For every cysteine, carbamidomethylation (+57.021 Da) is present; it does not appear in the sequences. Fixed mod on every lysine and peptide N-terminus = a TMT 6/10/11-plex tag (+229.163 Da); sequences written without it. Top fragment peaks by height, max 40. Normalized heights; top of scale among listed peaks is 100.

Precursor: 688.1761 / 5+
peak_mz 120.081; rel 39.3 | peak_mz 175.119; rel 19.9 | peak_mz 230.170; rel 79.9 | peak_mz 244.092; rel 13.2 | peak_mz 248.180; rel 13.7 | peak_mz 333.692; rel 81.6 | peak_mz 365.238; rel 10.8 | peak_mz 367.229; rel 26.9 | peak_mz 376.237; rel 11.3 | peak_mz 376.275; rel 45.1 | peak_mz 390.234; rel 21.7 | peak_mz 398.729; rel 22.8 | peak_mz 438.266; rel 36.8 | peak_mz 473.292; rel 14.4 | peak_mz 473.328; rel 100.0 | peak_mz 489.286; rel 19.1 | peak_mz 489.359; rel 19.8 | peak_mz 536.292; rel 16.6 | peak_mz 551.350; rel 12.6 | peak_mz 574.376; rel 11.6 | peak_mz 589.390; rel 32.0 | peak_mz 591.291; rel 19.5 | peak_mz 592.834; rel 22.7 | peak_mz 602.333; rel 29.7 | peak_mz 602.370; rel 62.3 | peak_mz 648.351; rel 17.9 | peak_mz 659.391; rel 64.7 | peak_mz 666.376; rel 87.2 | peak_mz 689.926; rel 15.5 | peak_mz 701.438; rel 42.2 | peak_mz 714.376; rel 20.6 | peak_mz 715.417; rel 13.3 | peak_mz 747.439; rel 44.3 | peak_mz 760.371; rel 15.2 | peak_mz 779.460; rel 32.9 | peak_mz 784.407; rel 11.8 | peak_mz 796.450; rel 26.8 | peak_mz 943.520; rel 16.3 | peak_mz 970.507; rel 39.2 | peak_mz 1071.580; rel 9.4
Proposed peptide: HALDLLEKDPSAGGFN(+0.98)QLGAFHGEPK
ID confidence: 55%
Runners-up: HALDLLEKDPSAGGFNQ(+0.98)LGAFHGEPK, probability 35%; HALDLLEKDPSAGGFNQLGAFHGEPK selected as M+1, probability 10%
Measured neutral mass: 3435.844 Da
Matched peaks, taking the likeliest candidate: 376.28 is y1 | 473.33 is y2 | 602.37 is y3 | 659.39 is y4 | 796.45 is y5 | 398.73 is y5²⁺ | 943.52 is y6 | 1071.58 is y8 | 536.29 is y8²⁺ | 592.83 is y9²⁺ | 714.38 is y11²⁺ | 367.23 is b1 | 438.27 is b2 | 551.35 is b3 | 666.38 is b4 | 333.69 is b4²⁺ | 779.46 is b5 | 390.23 is b5²⁺ | 689.93 is b8²⁺ | 747.44 is b9²⁺ | 648.35 is y10-NH3²⁺ | 244.09 is N(+0.98)Q internal | 473.29 is KD internal | 602.33 is EKD internal | 715.42 is LEKD internal | 120.08 is imm(F) | 230.17 is intact tag

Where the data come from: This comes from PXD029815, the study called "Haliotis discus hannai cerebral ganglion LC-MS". The sample derives from Haliotis discus hannai. Experimental condition: run type: fraction series; material: cerebral ganglion; time of day: 00:00 (group D) and 12:00 (group L) mixed in TMT set. enzyme=trypsin. Instrument = LTQ FT; fragmentation = HCD.